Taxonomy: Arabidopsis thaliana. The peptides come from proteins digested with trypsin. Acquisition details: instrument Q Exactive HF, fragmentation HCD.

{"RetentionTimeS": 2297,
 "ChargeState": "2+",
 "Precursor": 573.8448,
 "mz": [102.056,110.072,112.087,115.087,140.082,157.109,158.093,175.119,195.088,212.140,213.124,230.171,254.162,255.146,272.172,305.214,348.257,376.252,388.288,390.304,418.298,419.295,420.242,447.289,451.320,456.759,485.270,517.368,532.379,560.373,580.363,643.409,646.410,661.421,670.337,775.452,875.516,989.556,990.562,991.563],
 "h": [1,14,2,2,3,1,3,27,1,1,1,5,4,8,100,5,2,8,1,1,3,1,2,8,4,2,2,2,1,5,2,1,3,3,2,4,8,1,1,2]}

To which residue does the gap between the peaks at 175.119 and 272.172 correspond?
A gap of 97.053 fits proline (P), residue mass 97.053.

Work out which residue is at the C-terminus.
R, arginine.

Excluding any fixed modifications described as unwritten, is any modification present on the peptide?
Yes, a TMTpro tag on the N-terminus.

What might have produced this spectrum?
(tmtpro)-AALTVDPR (very strong)

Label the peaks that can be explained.
ion	m/z
immonium R-NH3	112.087
y1-H2O	157.109
y1-NH3	158.093
y1	175.119
y2-H2O	254.162
y2-NH3	255.146
y2	272.172
whole tag	305.214
a1	348.257
b1	376.252
a2	419.295
b2	447.289
a3	532.379
b3	560.373
b4-H2O	643.409
b4	661.421
b6	875.516